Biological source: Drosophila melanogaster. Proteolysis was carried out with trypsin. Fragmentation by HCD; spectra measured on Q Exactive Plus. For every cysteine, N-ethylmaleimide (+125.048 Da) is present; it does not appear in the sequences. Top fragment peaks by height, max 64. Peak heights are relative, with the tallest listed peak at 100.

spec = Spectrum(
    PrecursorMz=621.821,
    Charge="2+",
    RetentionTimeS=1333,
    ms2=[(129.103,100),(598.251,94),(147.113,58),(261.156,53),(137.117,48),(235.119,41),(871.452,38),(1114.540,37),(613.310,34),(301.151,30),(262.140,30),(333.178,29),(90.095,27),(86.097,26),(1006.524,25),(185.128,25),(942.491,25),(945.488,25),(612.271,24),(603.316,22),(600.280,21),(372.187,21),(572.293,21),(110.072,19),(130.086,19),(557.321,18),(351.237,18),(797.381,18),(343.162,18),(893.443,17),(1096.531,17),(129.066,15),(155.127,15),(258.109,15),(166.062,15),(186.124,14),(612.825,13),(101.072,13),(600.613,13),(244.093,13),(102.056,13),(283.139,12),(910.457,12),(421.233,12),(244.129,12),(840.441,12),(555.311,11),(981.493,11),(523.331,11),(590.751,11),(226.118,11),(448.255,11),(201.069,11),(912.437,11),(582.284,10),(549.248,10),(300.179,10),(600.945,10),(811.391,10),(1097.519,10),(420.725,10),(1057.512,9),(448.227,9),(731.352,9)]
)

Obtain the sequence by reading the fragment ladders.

For precursor m/z 621.821 and charge 2+: neutral mass 1241.627 Da.

y ladder from the C-terminus, baseline water + proton = 19.018:
y1 147.113: +128.095 = K
y2 262.140: +115.027 = D
y3 333.178: +71.038 = A
y(n) 871.452: +538.274 = residues left unassigned
y(n) 942.491: +71.039 = A
y(n) 1057.512: +115.021 = D
y(n) 1114.540: +57.028 = G
Gap between the last y ion and the whole peptide (MH+): 128.09 = K

From the N-terminus, the b series, with one proton (1.007) as its origin:
b2 186.124: +185.117 = perhaps G + K (order unknown)
b3 301.151: +115.027 = D
b4 372.187: +71.036 = A
b(n) 797.381: +425.194 = residues left unassigned
b(n) 910.457: +113.076 = L/I
b(n) 981.493: +71.036 = A
b(n) 1096.531: +115.038 = D
The gap from the last b ion to the whole peptide (MH+, less water) is 128.09, which corresponds to K

These steps get as far as KGDA<gap 425.194>LADK, leaving the gaps open. Read L as L or I.

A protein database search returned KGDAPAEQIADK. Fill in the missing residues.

Gap 425.194 -> PAEQ (425.191)
Its calculated mass is 1241.625 Da, and the precursor gives 1241.627.

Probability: 99%
Identified fragments:
immonium L/I: 86.10
immonium Q: 101.07
immonium E: 102.06
y1-H2O+: 129.10
y1-NH3+: 130.09
y1+: 147.11
b2+: 186.12
internal GDA: 244.09
y2-H2O+: 244.13
y2+: 262.14
b3-H2O+: 283.14
b3+: 301.15
y3+: 333.18
b4+: 372.19
precursor-NH3++: 613.31
b8+: 797.38
y8+: 871.45
b9-NH3+: 893.44
b9+: 910.46
y9+: 942.49
b10+: 981.49
y10+: 1057.51
b11+: 1096.53
y11-NH3+: 1097.52
y11+: 1114.54